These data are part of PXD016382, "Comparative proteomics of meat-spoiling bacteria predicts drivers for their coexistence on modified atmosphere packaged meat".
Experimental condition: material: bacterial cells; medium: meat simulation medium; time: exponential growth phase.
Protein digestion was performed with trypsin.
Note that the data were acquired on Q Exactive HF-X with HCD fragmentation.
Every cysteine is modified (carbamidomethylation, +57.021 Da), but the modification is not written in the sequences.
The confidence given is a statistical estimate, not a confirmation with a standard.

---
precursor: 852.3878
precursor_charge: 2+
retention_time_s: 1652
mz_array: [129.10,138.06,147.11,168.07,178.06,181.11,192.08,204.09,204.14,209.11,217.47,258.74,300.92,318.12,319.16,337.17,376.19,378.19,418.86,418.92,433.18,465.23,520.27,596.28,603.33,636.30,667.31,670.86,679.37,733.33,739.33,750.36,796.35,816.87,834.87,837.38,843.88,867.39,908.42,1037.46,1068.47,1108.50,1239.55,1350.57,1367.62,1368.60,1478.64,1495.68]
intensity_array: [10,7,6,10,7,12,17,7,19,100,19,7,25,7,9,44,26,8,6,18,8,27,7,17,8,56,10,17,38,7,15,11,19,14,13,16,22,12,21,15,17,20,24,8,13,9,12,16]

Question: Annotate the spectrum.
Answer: y1 = 147.11, y2 = 204.14, y3 = 319.16, y4 = 376.19, y6 = 636.30, y7 = 750.36, y8 = 837.38, y9 = 908.42, y10 = 1037.46, y11 = 1108.50, y12 = 1239.55, y13 = 1367.62, y14 = 1495.68, y15 2+ = 816.87, b2 = 209.11, b3 = 337.17, b4 = 465.23, b5 = 596.28, b6 = 667.31, b7 = 796.35, b8 = 867.39, b10 = 1068.47, y1-H2O = 129.10, y7-NH3 = 733.33, y13-NH3 = 1350.57, y14-NH3 = 1478.64, y14-H2O 2+ = 739.33, b13-NH3 = 1368.60, a2 = 181.11, precursor-NH3 2+ = 843.88

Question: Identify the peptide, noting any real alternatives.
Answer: AHQQMAEASNPYGDGK
Confidence: 99%
Alternative assignments: -

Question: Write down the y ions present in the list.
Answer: y1, y2, y3, y4, y6, y7, y8, y9, y10, y11, y12, y13, y14 and y15.

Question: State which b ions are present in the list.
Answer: b2, b3, b4, b5, b6, b7, b8 and b10.